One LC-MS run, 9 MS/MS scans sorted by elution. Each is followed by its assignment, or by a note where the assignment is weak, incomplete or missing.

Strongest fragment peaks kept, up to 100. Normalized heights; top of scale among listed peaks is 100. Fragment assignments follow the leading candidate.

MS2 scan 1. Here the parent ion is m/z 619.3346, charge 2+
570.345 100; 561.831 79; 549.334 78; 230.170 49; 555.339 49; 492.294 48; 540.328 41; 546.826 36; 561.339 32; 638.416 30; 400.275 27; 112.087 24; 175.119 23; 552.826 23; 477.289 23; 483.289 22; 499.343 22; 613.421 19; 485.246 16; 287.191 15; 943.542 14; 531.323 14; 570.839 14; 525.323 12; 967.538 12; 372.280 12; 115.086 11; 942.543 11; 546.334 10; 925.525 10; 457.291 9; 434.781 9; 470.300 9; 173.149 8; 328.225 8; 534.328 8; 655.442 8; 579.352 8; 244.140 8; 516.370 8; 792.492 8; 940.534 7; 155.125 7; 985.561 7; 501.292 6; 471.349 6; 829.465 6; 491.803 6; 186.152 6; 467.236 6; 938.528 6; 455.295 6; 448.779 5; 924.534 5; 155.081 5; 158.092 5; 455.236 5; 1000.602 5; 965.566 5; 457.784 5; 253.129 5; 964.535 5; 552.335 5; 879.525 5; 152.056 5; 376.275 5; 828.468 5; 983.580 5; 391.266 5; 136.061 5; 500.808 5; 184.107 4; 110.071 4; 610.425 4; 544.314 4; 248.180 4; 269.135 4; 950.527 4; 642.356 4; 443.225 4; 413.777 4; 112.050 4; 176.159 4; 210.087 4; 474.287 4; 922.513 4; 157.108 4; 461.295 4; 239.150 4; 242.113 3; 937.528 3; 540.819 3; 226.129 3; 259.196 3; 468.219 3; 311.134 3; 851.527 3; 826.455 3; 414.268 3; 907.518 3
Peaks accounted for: 175.119: y1 +R; 287.191: b1 +[TMT6plex]-G; 400.275: b2 +L; 499.343: b3 +V; 655.442: b4 +R; 328.225: b4^2; 448.779: b7^2 +PGS; 157.108: y1-18; 158.092: y1-17; 244.140: y2-98; 485.246: y5-98; 467.236: y8-18^2; 638.416: b4-17; 792.492: b6-17; 879.525: b7-17; 965.566: b8-98; 483.289: b8-98^2; 259.196: a1; 372.280: a2; 471.349: a3; 570.345: precursor-98^2; 242.113: internal-PGS; 112.087: R-17 immonium; 230.170: intact tag
Sequence: [TMT6plex]-GLVRPGSS[Phospho]R 99%
Elemental formula: C46[13C]4H90N16[15N]O17P | Monoisotopic mass: 1236.6543 Da | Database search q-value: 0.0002

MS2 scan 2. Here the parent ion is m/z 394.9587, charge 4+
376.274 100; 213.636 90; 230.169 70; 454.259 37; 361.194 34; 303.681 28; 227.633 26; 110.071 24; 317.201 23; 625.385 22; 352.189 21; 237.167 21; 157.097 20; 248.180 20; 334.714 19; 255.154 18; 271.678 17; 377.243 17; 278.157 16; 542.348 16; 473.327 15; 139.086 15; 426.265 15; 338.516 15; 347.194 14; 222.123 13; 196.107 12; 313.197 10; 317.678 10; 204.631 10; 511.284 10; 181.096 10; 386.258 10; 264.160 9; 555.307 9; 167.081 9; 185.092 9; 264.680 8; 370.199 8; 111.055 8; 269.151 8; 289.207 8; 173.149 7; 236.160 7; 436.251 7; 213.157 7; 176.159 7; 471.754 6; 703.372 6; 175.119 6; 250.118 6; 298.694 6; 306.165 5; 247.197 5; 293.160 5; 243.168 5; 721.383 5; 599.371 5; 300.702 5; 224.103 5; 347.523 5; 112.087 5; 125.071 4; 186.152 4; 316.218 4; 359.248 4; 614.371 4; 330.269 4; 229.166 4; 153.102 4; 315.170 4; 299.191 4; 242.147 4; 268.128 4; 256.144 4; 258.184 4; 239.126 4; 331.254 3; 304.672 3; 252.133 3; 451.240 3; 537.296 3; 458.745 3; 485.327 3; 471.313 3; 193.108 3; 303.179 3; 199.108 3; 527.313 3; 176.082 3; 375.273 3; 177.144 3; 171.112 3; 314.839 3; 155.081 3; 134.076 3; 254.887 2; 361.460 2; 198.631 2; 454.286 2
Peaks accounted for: 376.274: y1 +K[TMT6plex]; 473.327: y2 +P; 237.167: y2^2; 317.201: b1 +[TMT6plex]-S; 454.259: b2 +H; 227.633: b2^2; 555.307: b3 +T; 278.157: b3^2; 370.199: b5^2 +PS; 359.248: y1-17; 542.348: y3-98; 271.678: y3-98^2; 436.251: b2-18; 537.296: b3-18; 269.151: b3-18^2; 317.678: b4-18^2; 721.383: b5-18; 361.194: b5-18^2; 289.207: a1; 426.265: a2; 527.313: a3; 110.071: H immonium; 230.169: intact tag
Sequence: [TMT6plex]-SHTPSPTS[Phospho]PK[TMT6plex] 95%
Elemental formula: C60[13C]8H112N15[15N]2O23P | Monoisotopic mass: 1575.8064 Da

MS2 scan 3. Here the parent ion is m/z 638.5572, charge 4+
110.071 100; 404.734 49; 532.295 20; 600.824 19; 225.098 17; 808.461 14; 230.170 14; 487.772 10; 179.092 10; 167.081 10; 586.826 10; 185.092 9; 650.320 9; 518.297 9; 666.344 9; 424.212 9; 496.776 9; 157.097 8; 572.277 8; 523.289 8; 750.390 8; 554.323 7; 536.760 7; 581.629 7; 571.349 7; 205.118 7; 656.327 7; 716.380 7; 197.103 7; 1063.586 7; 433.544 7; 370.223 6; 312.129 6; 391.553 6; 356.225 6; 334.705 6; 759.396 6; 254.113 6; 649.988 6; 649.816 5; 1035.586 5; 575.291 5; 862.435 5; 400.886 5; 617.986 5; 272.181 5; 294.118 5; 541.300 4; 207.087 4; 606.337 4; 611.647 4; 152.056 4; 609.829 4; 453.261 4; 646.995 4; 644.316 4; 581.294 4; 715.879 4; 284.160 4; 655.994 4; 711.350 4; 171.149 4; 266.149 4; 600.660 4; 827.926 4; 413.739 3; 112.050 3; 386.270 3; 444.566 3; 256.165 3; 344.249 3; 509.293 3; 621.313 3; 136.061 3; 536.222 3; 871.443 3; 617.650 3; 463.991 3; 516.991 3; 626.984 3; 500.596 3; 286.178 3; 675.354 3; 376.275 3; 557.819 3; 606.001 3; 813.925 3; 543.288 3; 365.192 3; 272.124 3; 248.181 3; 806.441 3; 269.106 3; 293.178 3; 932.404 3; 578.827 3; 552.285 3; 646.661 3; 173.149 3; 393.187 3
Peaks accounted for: 205.118: y2 +VS; 386.270: b1 +[TMT6plex]-R; 571.349: b3 +GQ; 286.178: b3^2; 334.705: b4^2 +P; 370.223: b5^2 +A; 649.816: b10^2; 433.544: b10^3; 554.323: b3-17; 808.461: b6-98; 404.734: b6-98^2; 453.261: b7-98^2; 496.776: b8-98^2; 536.760: b8-18^2; 1063.586: b9-98; 532.295: b9-98^2; 572.277: b9-18^2; 600.824: b10-98^2; 666.344: b11-98^2; 715.879: b12-98^2; 759.396: b13-98^2; 827.926: b14-98^2; 871.443: b15-98^2; 157.097: internal-PS-28; 167.081: internal-PS-18; 185.092: internal-PS; 197.103: internal-SH-28; 207.087: internal-SH-18; 225.098: internal-SH; 254.113: internal-SPS-18; 266.149: internal-PSV-18; 269.106: internal-HM; 272.124: internal-SPS; 284.160: internal-PSV; 294.118: internal-SHS-18; 312.129: internal-SHS; 393.187: internal-PSAH; 110.071: H immonium; 230.170: intact tag; 716.380: b12-98^2+i
Sequence: [TMT6plex]-RGQPAS[Phospho]PSAHMVSHSHSPSVVS 99%
Elemental formula: C101[13C]4H169N33[15N]O36PS | Monoisotopic mass: 2550.2002 Da

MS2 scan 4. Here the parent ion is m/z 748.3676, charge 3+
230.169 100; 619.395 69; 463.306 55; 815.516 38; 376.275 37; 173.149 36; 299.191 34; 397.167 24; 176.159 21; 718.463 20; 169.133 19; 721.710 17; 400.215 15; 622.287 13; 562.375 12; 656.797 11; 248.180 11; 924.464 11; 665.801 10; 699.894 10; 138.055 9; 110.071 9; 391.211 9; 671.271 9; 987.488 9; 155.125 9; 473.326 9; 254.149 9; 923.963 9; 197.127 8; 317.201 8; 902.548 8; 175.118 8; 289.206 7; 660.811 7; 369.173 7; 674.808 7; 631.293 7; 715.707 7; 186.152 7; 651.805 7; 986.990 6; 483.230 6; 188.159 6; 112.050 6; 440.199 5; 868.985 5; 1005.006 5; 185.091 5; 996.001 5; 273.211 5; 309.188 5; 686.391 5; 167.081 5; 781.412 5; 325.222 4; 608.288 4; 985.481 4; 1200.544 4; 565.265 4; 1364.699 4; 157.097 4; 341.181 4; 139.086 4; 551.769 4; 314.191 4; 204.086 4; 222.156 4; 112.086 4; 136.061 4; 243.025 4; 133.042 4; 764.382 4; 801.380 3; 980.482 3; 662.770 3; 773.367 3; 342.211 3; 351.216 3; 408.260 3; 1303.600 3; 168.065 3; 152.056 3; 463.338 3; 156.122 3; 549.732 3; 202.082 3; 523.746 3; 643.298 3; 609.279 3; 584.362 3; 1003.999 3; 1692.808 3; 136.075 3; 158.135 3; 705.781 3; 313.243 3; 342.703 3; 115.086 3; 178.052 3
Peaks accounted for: 376.275: y1 +K[TMT6plex]; 463.306: y2 +S; 562.375: y3 +V; 619.395: y4 +G; 718.463: y5 +V; 815.516: y6 +P; 408.260: y6^2; 902.548: y7 +S; 1364.699: y11; 923.963: y16^2; 397.167: b1 +[TMT6plex]-S[Phospho]; 440.199: b6^2; 671.271: b10^2; 781.412: b6-98; 391.211: b6-98^2; 565.265: b9-98^2; 622.287: b10-98^2; 665.801: b11-98^2; 705.781: b11-18^2; 369.173: a1; 715.707: precursor-98^3; 254.149: internal-PVG; 341.181: internal-SPVG; 483.230: internal-PGRGD; 112.086: R-17 immonium; 133.042: C(cam) immonium; 230.169: intact tag; 924.464: y16^2+i
Sequence: [TMT6plex]-S[Phospho]PGRGDC[Carbamidomethyl]STNSPVGVSK[TMT6plex] 90%; alternatively [TMT6plex]-SPGRGDC[Carbamidomethyl]ST[Phospho]NSPVGVSK[TMT6plex] 5%
Elemental formula: C83[13C]8H154N25[15N]2O34PS | Monoisotopic mass: 2242.0819 Da

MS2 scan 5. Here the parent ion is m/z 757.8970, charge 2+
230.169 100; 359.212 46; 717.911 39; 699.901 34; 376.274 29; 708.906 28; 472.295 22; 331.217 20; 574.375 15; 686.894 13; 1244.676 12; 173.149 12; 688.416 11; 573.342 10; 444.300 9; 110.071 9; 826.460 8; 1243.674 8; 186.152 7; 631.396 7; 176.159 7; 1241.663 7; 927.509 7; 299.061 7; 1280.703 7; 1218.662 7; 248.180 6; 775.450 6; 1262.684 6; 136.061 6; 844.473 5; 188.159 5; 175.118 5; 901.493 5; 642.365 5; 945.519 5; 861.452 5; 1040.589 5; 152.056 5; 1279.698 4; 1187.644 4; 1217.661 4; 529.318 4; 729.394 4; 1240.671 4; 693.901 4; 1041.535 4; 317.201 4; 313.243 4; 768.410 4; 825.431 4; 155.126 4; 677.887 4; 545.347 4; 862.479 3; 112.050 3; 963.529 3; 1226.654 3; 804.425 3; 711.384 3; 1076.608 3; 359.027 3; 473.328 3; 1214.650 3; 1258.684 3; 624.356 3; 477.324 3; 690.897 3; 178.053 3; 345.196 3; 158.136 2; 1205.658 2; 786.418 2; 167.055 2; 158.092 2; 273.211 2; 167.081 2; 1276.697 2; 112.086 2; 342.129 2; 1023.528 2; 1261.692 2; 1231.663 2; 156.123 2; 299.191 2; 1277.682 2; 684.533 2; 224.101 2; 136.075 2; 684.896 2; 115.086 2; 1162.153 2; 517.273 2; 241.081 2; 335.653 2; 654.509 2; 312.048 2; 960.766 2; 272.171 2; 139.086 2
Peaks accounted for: 376.274: y1 +K[TMT6plex]; 477.324: y2 +T; 574.375: y3 +P; 631.396: y4 +G; 688.416: y5 +G; 775.450: y6 +S; 359.212: b1 +[TMT6plex]-E; 472.295: b2 +L; 573.342: b3 +T; 844.473: y7-98; 945.519: y8-98; 642.365: b4-98; 729.394: b5-98; 786.418: b6-98; 1041.535: b9-98; 331.217: a1; 444.300: a2; 545.347: a3; 708.906: precursor-98^2; 230.169: intact tag
Sequence: [TMT6plex]-ELTS[Phospho]SGGPTK[TMT6plex] 90%; alternatively [TMT6plex]-ELT[Phospho]SSGGPTK[TMT6plex] 5%
Elemental formula: C56[13C]8H110N13[15N]2O24P | Monoisotopic mass: 1513.7795 Da

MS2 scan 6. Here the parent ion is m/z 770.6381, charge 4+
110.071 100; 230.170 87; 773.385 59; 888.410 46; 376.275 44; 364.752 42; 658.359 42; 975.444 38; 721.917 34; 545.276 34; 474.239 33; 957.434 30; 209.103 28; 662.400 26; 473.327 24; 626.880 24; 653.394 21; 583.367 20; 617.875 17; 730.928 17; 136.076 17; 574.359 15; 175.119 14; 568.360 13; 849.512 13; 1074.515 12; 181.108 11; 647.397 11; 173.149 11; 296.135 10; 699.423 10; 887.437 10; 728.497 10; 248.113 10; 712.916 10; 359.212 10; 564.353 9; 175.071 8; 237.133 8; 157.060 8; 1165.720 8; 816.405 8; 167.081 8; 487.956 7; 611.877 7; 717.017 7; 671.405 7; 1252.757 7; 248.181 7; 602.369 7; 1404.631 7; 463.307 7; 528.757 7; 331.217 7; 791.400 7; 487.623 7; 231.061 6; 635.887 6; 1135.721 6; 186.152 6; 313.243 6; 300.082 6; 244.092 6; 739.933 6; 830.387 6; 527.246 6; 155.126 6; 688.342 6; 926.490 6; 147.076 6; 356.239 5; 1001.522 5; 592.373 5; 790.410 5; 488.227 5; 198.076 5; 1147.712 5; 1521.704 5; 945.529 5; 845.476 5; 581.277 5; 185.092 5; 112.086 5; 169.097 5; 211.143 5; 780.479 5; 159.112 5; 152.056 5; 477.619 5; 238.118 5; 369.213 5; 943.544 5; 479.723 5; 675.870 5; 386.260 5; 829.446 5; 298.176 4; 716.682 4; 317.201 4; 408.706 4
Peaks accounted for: 376.275: y1 +K[TMT6plex]; 728.497: y4 +PVR; 364.752: y4^2; 592.373: y9^2; 675.870: y10^2 +S[Phospho]; 829.446: y13^2 +VHA; 359.212: b1 +[TMT6plex]-E; 474.239: b2 +D; 545.276: b3 +A; 658.359: b4 +L; 773.385: b5 +D; 888.410: b6 +D; 975.444: b7 +S; 1074.515: b8 +V; 1521.704: b13; 356.239: y4-17^2; 1165.720: y9-18; 583.367: y9-18^2; 1252.757: y10-98; 626.880: y10-98^2; 662.400: y11-98^2; 730.928: y12-98^2; 957.434: b7-18; 1404.631: b12-18; 331.217: a1; 147.076: internal-SS-28; 157.060: internal-SS-18; 167.081: internal-SP-18; 175.071: internal-SS; 181.108: internal-HA-28; 185.092: internal-SP; 209.103: internal-HA; 211.143: internal-PL; 231.061: internal-DD; 237.133: internal-VH; 369.213: internal-PLAS; 110.071: H immonium; 112.086: R-17 immonium; 230.170: intact tag
Sequence: [TMT6plex]-EDALDDSVSSSSVHAS[Phospho]PLASSPVRK[TMT6plex] 80%; alternatively [TMT6plex]-EDALDDSVSSSSVHASPLASS[Phospho]PVRK[TMT6plex] 15%

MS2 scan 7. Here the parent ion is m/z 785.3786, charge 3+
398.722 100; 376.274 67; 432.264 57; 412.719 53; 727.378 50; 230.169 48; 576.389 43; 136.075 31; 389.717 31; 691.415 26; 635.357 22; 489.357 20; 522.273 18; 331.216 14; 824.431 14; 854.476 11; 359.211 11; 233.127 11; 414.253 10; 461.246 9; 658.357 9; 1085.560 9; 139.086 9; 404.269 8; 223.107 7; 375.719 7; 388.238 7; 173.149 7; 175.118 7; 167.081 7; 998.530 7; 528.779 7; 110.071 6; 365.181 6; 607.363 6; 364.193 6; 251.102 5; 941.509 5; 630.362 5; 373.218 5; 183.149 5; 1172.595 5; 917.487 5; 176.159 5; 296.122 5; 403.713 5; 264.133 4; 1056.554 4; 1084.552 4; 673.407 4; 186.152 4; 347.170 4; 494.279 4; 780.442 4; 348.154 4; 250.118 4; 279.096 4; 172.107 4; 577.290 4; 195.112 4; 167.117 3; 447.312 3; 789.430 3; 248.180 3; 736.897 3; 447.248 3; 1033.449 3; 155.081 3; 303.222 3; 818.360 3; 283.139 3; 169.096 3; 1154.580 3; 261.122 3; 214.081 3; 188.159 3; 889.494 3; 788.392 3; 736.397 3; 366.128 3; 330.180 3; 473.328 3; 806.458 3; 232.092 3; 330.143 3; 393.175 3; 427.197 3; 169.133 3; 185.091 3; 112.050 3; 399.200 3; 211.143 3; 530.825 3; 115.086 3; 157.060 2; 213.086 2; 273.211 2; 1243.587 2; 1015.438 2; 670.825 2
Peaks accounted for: 376.274: y1 +K[TMT6plex]; 489.357: y2 +I; 576.389: y3 +S; 691.415: y4 +D; 854.476: y5 +Y; 941.509: y6 +S; 998.530: y7 +G; 1085.560: y8 +S; 1172.595: y9 +S; 331.216: b1 +[TMT6plex]-T; 432.264: b2 +T; 658.357: b4 +PE; 673.407: y4-18; 1154.580: y9-18; 414.253: b2-18; 727.378: b5-98; 824.431: b6-98; 1084.552: b8-98; 303.222: a1; 404.269: a2; 630.362: a4; 167.117: internal-PP-28; 195.112: internal-PP; 214.081: internal-SSG-18; 223.107: internal-YS-28; 232.092: internal-SSG; 233.127: internal-PY-28; 251.102: internal-YS; 261.122: internal-PY; 279.096: internal-YD; 330.143: internal-PYS-18; 348.154: internal-PYS; 366.128: internal-SYD; 136.075: Y immonium; 230.169: intact tag
Sequence: [TMT6plex]-TTPES[Phospho]PPYSSGSYDSIK[TMT6plex] 99%
Elemental formula: C95[13C]8H159N20[15N]2O38P | Monoisotopic mass: 2353.1132 Da | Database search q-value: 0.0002

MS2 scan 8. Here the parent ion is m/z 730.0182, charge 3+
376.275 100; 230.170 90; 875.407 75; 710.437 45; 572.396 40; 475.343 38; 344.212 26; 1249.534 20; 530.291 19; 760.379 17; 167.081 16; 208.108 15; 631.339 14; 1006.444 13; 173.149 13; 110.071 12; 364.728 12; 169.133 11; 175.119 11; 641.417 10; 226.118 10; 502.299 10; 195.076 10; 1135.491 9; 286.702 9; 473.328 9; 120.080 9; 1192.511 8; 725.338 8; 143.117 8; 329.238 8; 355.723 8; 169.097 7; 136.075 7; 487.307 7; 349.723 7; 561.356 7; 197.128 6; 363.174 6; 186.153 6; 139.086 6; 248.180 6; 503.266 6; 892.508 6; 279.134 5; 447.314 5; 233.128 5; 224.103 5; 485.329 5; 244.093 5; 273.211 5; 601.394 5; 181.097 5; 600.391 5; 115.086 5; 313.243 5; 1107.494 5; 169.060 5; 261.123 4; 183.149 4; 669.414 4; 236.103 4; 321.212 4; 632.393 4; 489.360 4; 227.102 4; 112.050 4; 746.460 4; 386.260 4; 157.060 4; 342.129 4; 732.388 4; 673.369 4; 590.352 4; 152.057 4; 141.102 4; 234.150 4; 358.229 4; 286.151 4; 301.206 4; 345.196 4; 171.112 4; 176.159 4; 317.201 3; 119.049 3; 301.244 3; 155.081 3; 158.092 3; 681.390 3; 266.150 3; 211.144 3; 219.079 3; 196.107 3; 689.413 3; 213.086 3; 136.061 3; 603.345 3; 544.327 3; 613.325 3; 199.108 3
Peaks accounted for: 376.275: y1 +K[TMT6plex]; 475.343: y2 +V; 572.396: y3 +P; 286.702: y3^2; 344.212: b1 +[TMT6plex]-N; 530.291: b2 +W; 631.339: b3 +T; 760.379: b4 +E; 875.407: b5 +D; 1006.444: b6 +M; 1135.491: b7 +E; 1192.511: b8 +G; 1249.534: b9 +G; 641.417: y4-98; 321.212: y4-98^2; 364.728: y5-98^2; 613.325: b3-18; 502.299: a2; 603.345: a3; 732.388: a4; 1107.494: a7; 143.117: internal-GI-28; 169.133: internal-PV-28; 171.112: internal-GI; 197.128: internal-PV; 244.093: internal-EGG; 230.170: intact tag
Sequence: [TMT6plex]-NWTEDMEGGISS[Phospho]PVK[TMT6plex] 98%
Elemental formula: C86[13C]8H149N20[15N]2O33PS | Monoisotopic mass: 2187.0325 Da | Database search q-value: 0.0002

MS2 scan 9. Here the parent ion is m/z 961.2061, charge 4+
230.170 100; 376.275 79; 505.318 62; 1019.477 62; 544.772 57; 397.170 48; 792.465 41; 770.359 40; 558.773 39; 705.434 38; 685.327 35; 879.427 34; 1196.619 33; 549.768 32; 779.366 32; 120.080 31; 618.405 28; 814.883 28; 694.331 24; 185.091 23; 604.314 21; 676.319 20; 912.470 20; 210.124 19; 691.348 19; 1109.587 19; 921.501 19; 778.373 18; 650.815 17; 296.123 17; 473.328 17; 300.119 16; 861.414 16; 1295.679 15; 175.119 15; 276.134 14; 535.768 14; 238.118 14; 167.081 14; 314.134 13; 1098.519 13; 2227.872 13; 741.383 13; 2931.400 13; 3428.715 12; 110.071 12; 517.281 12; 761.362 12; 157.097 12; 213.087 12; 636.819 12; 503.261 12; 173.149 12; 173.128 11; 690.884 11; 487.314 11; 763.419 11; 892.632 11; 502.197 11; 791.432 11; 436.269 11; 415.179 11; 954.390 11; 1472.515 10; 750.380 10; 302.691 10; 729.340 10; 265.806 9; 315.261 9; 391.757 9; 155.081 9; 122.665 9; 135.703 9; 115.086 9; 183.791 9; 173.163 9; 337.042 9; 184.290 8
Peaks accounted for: 376.275: y1 +K[TMT6plex]; 505.318: y2 +E; 618.405: y3 +L; 705.434: y4 +S; 792.465: y5 +S; 921.501: y6 +E; 1109.587: y8 +ST; 1196.619: y9 +S; 1295.679: y10 +V; 517.281: b3 +[TMT6plex]-ESA; 604.314: b4 +S; 691.348: b5 +S; 778.373: b6 +S; 879.427: b7 +T; 861.414: b7-18; 1019.477: b9-98; 750.380: a6; 296.123: internal-PSE-18; 314.134: internal-PSE; 415.179: internal-PSET; 120.080: F immonium; 230.170: intact tag
Sequence: [TMT6plex]-ESASSSTAS[Phospho]PPSSSTAIFQPSETVSSTESSLEK[TMT6plex] 90%
Elemental formula: C152[13C]8H260N37[15N]2O67P | Monoisotopic mass: 3840.8083 Da | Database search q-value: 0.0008

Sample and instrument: The sample material stems from Homo sapiens. Proteolytic enzyme: trypsin. Instrument | Q Exactive.